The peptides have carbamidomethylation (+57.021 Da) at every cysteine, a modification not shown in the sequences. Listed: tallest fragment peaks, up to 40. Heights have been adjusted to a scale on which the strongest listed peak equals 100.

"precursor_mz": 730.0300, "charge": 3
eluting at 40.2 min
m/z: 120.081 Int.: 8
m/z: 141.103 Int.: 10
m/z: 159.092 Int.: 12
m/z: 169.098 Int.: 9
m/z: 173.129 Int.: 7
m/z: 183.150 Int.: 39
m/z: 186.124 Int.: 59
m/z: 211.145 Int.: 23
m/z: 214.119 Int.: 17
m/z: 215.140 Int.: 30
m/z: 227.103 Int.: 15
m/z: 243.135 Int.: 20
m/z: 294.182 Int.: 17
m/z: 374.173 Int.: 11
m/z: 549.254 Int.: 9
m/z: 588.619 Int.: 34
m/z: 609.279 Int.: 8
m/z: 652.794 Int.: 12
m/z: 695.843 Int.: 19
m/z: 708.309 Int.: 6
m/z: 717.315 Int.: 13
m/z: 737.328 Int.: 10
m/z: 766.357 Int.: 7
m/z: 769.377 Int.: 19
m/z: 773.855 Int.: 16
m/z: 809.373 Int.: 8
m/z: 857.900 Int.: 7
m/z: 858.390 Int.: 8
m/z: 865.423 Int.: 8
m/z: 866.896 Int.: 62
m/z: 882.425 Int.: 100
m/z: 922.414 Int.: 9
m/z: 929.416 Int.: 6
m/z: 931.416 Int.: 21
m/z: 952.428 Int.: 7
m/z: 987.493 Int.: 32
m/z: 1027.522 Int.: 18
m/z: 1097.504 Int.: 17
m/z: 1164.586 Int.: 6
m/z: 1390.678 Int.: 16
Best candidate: NVPLPEFPEHPFQEEHLK picked at isotope +1
Match confidence: 65%
Alternatives: N(deam)VPLPEFPEHPFQEEHLK, 20%
Deamidation and a 13C precursor both add about 1 Da.
Protein match: Insulin-degrading enzyme (IDE, P14735) | Residues: 282-299
Interpreted peaks (top candidate): imm. F at 120.081 | a2+ at 186.124 | b2+ at 214.119 | int(PEF) at 374.173 | y11++ at 695.843 | int(PEFPEH) at 737.328 | y12++ at 769.377 | y14++ at 882.425 | y16++ at 987.493 | y8+ at 1027.522 | y9+ at 1164.586 | y11+ at 1390.678

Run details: The specimen is from Homo sapiens. The digestion used trypsin. Acquired with HCD fragmentation.